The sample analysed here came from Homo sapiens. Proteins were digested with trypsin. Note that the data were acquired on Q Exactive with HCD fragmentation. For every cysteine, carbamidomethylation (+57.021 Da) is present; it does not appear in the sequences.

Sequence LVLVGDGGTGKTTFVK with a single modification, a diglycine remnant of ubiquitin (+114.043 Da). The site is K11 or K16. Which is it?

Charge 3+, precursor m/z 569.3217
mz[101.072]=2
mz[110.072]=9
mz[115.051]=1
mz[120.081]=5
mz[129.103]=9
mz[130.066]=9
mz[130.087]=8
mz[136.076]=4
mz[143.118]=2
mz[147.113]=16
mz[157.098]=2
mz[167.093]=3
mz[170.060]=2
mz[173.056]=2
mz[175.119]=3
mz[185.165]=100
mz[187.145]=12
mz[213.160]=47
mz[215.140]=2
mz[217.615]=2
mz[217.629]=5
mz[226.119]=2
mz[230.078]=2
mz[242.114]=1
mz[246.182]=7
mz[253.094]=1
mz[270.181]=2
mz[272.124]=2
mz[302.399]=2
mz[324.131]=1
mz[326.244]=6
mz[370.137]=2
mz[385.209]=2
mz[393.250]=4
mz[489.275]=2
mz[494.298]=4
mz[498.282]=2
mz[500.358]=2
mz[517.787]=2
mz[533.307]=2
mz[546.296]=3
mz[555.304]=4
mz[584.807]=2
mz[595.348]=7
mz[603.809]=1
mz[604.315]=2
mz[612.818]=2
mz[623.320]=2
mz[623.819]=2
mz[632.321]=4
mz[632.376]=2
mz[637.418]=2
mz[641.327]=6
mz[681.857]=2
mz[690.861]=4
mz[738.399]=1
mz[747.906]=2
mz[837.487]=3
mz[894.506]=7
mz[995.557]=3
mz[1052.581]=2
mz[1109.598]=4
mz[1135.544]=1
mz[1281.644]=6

Position of the modification: K11. Written out: LVLVGDGGTGK(gg)TTFVK. Localization to K11 is in line with y1 at 147.113, y2 at 246.182 and y5 at 595.348; localization to K16 is not.

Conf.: secure, 99%
Peaks accounted for: int. GG at 115.051; F immonium at 120.081; y1-H2O at 129.103; y1-NH3 at 130.087; y1 at 147.113; int. VG at 157.098; int. GD at 173.056; a2 at 185.165; b2 at 213.160; int. GDG at 230.078; y2 at 246.182; int. LVG at 270.181; int. VGD at 272.124; b3 at 326.244; int. LVGD at 385.209; y3 at 393.250; y8-H2O(2+) at 489.275; y4 at 494.298; y8(2+) at 498.282; y9-H2O(2+) at 517.787; y10-H2O(2+) at 546.296; y10(2+) at 555.304; y5 at 595.348; y11-H2O(2+) at 603.809; y11-H2O(2+) 13C at 604.315; y11(2+) at 612.818; y12-H2O(2+) at 632.321; y12(2+) at 641.327; y13-H2O(2+) at 681.857; y13(2+) at 690.861; y14-H2O(2+) at 738.399; y6 at 837.487; y7 at 894.506; y8 at 995.557; y9 at 1052.581; y10 at 1109.598; y12 at 1281.644